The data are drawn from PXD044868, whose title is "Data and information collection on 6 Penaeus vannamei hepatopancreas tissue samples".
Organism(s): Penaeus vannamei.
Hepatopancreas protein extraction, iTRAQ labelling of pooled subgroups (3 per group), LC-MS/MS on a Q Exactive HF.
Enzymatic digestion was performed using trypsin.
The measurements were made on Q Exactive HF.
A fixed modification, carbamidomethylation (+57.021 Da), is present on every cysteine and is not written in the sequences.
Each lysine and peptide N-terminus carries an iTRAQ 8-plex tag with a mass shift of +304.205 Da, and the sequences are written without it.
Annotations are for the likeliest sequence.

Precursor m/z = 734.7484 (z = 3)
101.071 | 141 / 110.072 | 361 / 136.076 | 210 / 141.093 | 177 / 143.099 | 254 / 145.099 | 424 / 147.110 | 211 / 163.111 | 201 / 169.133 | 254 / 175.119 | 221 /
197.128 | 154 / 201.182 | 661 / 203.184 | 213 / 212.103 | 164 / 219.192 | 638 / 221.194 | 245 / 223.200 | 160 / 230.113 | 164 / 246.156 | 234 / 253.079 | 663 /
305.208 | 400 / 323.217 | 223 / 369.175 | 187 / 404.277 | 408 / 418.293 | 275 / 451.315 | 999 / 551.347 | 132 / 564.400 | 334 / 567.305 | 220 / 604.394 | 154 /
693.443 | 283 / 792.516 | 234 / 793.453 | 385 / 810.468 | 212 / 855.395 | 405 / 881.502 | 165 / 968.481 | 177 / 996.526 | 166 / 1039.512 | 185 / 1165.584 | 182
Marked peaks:
451.315  y1
564.400  y2
693.443  y3
792.516  y4
404.277  b1
551.347  b2
810.468  b5
881.502  b6
996.526  b7
101.071  immonium Q
First choice: VFSTAADGQTQVEIK 99%
Modifications: only the fixed ones | Elemental formula: C83[13C]14H160N24[15N]2O31 | Calculated monoisotopic mass: 2201.2153 Da | Precursor error: +3.7 ppm | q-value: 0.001 | Neutral mass: 2201.223 Da